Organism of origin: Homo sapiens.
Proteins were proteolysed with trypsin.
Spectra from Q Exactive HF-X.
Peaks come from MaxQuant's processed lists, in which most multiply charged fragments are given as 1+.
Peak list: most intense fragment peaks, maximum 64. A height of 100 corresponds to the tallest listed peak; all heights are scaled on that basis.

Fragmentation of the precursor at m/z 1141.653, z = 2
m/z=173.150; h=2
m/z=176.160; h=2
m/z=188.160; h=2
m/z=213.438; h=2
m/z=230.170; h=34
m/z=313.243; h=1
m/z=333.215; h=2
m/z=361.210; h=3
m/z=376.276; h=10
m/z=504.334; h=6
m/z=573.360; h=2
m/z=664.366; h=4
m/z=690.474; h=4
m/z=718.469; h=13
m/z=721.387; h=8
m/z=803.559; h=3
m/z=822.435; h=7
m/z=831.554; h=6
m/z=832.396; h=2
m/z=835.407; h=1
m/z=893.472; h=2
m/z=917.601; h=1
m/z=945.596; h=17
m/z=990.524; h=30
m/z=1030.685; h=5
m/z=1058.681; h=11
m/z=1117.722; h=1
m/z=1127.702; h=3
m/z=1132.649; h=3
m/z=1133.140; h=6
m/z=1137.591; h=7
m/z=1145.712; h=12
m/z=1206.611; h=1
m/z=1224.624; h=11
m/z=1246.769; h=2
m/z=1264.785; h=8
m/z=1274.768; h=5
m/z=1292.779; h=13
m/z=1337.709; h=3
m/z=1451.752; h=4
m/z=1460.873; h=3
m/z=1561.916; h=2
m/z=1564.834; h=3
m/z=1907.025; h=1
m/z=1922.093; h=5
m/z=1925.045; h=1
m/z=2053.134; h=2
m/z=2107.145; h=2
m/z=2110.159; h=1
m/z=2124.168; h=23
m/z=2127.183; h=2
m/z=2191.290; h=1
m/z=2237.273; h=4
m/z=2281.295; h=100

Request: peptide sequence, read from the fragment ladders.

The precursor is at m/z 1141.653, its charge is 2+, and its neutral mass is 2281.291 Da.

The y series is read from the C-terminus and starts from water plus a proton (19.018):
y1 376.276: +357.258 = K(+229.16)
y2 504.334: +128.058 = Q
y3 664.366: +160.032 = C(+57.02)
y4 721.387: +57.021 = G
y5 822.435: +101.048 = T
y6 893.472: +71.037 = A
y7 990.524: +97.052 = P
y8 1137.591: +147.067 = F
y9 1224.624: +87.033 = S
y10 1337.709: +113.085 = L/I
y11 1451.752: +114.043 = N
y12 1564.834: +113.082 = L/I
y13 1922.093: +357.259 = K(+229.16)
From the last y ion up to MH+: 360.21 = M with the terminal +229.16

b series, N-terminal residue first, counted from a proton (1.007):
b1 361.210: +360.203 = M with the terminal +229.16
b2 718.469: +357.259 = K(+229.16)
b3 831.554: +113.085 = L/I
b4 945.596: +114.042 = N
b5 1058.681: +113.085 = L/I
b6 1145.712: +87.031 = S
b7 1292.779: +147.067 = F
b9 1460.873: +168.094 = a gap that may be A + P (this step gives no order)
b10 1561.916: +101.043 = T
b? 1907.025: +345.109 = a gap, left open
The gap from the last b ion to the whole peptide (MH+, less water) is 357.26, which corresponds to K(+229.16)

Answer: the peptide is (+229.16)-MK(+229.16)LNISFPATGC(+57.02)QK(+229.16), with calculated mass 2281.290 Da. The ladders do not distinguish L from I.

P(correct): 99%
Interpreted peaks: [(230.170, "tag ion"), (990.524, "y7"), (945.596, "b4"), (718.469, "b2"), (1292.779, "b7"), (1145.712, "b6"), (1224.624, "y9"), (1058.681, "b5"), (376.276, "y1"), (721.387, "y4"), (1264.785, "a7"), (822.435, "y5"), (1137.591, "y8"), (1133.140, "precursor-NH3²⁺"), (831.554, "b3"), (504.334, "y2"), (1274.768, "b7-H2O"), (1030.685, "a5"), (1922.093, "y13"), (1451.752, "y11"), (690.474, "a2"), (664.366, "y3"), (803.559, "a3"), (361.210, "b1"), (1564.834, "y12"), (1337.709, "y10"), (1460.873, "b9"), (1132.649, "precursor-H2O²⁺"), (1127.702, "b6-H2O"), (1561.916, "b10"), (333.215, "a1"), (893.472, "y6"), (1907.025, "b13"), (1117.722, "a6"), (1206.611, "y9-H2O"), (917.601, "a4")]